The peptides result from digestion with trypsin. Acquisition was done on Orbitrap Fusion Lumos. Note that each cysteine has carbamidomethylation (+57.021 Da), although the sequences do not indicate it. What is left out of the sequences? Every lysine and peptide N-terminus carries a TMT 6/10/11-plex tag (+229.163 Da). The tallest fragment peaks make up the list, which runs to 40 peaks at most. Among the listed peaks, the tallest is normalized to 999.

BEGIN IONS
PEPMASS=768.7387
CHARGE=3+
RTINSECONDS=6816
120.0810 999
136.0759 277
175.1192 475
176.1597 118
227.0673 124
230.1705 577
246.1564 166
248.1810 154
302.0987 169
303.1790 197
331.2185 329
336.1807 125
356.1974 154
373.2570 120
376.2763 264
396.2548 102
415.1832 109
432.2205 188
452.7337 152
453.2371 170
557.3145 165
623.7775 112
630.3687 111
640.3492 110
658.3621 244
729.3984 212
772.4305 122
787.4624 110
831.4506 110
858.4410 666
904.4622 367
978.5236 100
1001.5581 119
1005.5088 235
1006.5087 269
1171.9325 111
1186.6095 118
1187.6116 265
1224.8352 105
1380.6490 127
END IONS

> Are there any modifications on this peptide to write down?
The answer is no.

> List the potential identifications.
TPETAEFLGEDLLQVEQR
Reliability: confident

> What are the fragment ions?
- imm(F), 120.0810
- b(6), 858.4410
- whole tag, 230.1705
- y(1), 175.1192
- b(1), 331.2185
- b(7) isotope, 1006.5087
- b(4), 658.3621
- b(7), 1005.5088
- b(5), 729.3984
- y(2), 303.1790
- y(3), 432.2205
- internal GED, 302.0987
- b(3), 557.3145
- y(6), 772.4305
- y(10), 1186.6095
- a(4), 630.3687
- b(4)-18, 640.3492
- internal LGED, 415.1832

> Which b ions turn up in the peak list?
b1, b3, b4, b5, b6 and b7.

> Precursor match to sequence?
m/z calculated: 768.7355. Resulting error: +4.1 ppm.